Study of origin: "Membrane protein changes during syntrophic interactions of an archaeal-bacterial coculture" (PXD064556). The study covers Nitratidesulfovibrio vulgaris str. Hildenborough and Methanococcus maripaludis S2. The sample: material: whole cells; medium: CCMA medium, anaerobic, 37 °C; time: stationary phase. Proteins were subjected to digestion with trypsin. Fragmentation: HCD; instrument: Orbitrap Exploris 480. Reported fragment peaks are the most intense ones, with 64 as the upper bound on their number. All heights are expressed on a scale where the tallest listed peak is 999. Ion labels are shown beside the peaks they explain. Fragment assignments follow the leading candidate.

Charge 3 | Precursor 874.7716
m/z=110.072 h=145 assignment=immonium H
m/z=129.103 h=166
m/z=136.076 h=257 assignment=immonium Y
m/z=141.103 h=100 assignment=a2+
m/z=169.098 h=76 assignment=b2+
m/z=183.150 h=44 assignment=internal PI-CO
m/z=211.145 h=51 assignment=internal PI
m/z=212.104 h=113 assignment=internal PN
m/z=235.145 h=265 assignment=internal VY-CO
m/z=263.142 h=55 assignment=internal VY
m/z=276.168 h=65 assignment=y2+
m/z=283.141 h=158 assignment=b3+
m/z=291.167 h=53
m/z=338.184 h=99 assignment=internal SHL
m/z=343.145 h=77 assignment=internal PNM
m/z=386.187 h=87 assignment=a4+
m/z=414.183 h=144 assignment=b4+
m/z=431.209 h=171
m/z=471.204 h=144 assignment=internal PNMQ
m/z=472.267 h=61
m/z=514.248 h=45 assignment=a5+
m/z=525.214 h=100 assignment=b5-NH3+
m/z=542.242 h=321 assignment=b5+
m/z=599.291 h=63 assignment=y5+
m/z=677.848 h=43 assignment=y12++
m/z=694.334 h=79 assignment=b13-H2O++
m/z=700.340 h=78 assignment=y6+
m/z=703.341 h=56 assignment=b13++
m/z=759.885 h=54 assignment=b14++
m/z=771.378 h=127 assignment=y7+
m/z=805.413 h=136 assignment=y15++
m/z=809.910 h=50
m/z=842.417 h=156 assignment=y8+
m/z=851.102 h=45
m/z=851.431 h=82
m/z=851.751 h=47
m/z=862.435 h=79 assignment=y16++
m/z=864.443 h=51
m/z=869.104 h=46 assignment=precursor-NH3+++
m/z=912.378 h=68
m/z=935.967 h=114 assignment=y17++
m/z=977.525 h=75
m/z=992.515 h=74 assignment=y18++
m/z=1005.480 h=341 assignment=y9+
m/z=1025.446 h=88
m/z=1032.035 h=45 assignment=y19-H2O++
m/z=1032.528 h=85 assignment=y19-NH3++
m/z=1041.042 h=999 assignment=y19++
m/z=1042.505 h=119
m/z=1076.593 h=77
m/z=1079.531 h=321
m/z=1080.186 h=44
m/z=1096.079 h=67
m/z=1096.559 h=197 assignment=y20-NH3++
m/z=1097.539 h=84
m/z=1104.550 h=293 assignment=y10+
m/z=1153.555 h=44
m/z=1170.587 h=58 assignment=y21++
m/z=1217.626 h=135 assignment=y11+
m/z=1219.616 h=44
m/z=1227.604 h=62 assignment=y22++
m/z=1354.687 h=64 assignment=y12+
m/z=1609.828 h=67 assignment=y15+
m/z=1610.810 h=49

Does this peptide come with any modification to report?
No, nothing to report.

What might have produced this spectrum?
APNMQPIFNPASHLVYAATGHETR
How sure: 99%

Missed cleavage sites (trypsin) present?
No.

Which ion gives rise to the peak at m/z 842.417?
Identity of m/z 842.417: y8+ - the last 8 residues (AATGHETR), charge 1+.

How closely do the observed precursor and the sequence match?
The theoretical value, m/z 874.7676, yields a relative error of +4.6 ppm.